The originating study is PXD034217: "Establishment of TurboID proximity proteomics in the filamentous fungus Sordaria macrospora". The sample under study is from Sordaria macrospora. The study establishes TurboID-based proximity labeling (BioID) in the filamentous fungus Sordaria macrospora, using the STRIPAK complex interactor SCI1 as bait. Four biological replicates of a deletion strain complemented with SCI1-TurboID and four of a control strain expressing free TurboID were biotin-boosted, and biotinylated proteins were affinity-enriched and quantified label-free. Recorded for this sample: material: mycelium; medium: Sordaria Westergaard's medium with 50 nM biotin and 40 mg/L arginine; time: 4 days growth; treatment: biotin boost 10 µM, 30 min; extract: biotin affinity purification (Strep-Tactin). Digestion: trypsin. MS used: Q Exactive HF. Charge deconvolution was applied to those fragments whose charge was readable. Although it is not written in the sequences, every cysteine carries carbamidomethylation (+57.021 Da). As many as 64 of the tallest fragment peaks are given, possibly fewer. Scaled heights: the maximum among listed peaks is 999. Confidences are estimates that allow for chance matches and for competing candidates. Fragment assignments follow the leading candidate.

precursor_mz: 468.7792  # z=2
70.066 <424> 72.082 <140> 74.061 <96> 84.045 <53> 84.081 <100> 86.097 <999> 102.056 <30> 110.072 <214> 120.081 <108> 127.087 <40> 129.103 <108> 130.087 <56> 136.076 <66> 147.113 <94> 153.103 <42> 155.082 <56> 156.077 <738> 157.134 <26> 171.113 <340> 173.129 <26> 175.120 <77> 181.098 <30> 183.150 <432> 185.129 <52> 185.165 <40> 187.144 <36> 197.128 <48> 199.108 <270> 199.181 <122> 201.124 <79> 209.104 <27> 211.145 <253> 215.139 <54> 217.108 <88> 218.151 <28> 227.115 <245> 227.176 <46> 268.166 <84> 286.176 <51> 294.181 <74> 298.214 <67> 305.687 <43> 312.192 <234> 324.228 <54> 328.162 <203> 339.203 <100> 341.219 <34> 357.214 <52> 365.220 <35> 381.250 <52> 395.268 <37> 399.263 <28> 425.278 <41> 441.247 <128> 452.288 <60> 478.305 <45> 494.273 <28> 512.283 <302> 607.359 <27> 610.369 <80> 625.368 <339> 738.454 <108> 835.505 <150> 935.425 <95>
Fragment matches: y(1) 156.077; y(2) 227.115; y(3) 328.162; y(4) 441.247; y(5) 512.283; y(6) 625.368; y(7) 738.454; y(8) 835.505; b(2) 199.108; b(3) 312.192; b(4) 425.278; y(2)-H2O 209.104; y(5)-H2O 494.273; y(6)-H2O 607.359; b(2)-H2O 181.098; b(3)-H2O 294.181; b(5)-H2O 478.305; a(1) 74.061; a(2) 171.113; internal IA-CO 157.134; internal PI-CO 183.150; internal IA 185.129; internal LT-CO 187.144; internal LT-H2O 197.128; internal II-CO 199.181; internal PI 211.145; internal LT 215.139; internal II 227.176; internal ALT-H2O 268.166; internal ALT 286.176; internal IIA 298.214; internal PII 324.228; internal ALTA 357.214; internal PIIA 395.268; internal IALT 399.263; imm(P) 70.066; imm(L/I) 86.097; imm(H) 110.072
First choice: TPIIALTAH
Confidence: almost certain, 99%
Mods: none; Monoisotopic mass: 935.5440 Da; Share of listed intensity explained: 79%; Backbone bonds with an ion: 8 of 8; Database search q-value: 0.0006; Protein: histidine kinase (SMACR_00616, A0A8S8ZHC5); Residues: 1163-1171; Taxon: Sordaria macrospora; Observed mass: 935.544 Da; Order taken from the database: none